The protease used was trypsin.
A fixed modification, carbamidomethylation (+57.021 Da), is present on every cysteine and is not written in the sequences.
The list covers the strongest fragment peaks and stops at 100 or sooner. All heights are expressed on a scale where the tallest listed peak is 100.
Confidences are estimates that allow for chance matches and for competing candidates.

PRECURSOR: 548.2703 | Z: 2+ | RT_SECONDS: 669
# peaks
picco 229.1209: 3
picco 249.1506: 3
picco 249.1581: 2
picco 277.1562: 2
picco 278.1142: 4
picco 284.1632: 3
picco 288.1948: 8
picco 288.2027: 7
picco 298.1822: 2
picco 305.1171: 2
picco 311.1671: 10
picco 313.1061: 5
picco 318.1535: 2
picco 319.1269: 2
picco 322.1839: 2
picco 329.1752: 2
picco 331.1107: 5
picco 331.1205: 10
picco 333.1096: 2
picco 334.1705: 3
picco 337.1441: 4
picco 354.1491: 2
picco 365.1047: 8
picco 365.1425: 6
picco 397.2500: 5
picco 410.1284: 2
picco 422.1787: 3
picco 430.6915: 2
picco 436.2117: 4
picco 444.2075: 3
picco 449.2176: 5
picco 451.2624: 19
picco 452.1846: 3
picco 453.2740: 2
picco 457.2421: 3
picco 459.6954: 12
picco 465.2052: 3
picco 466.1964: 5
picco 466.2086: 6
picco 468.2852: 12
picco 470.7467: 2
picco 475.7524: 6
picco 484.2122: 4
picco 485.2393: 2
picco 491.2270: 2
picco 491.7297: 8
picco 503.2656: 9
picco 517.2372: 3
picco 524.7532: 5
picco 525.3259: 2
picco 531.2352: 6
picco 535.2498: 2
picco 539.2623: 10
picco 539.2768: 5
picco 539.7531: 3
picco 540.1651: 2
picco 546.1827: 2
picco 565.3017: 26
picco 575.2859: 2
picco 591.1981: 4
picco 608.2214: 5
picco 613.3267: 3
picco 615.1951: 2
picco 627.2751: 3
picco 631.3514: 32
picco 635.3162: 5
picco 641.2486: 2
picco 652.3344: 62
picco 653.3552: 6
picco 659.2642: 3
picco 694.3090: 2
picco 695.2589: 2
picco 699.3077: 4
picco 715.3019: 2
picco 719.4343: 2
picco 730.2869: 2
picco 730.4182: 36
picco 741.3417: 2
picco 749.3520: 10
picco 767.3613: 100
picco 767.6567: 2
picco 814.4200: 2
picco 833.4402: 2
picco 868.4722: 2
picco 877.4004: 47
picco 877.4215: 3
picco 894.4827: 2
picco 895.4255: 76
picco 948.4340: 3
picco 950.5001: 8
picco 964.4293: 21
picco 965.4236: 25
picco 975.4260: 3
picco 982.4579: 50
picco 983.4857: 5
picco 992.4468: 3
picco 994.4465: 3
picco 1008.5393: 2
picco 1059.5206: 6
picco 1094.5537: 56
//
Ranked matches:
- LSQDSNYIR 0.99
Chemical formula: C46H74N14O17 | Intensity explained: 51% | Measured neutral mass: 1094.526 Da | Stretches of unproven order: I8-R9
Peak labels:
288.2027  y2
311.1671  b3-H2O
318.1535  y5-NH3^2+
329.1752  b3
331.1205  int SQD
365.1425  int SNY
444.2075  b4
451.2624  y3
491.7297  y8^2+
531.2352  b5
539.2768  p-H2O^2+
539.7531  p-NH3^2+
565.3017  y4
627.2751  b6-H2O
635.3162  y5-NH3
652.3344  y5
749.3520  y6-H2O
767.3613  y6
877.4215  y7-H2O
895.4255  y7
964.4293  y8-H2O
965.4236  y8-NH3
982.4579  y8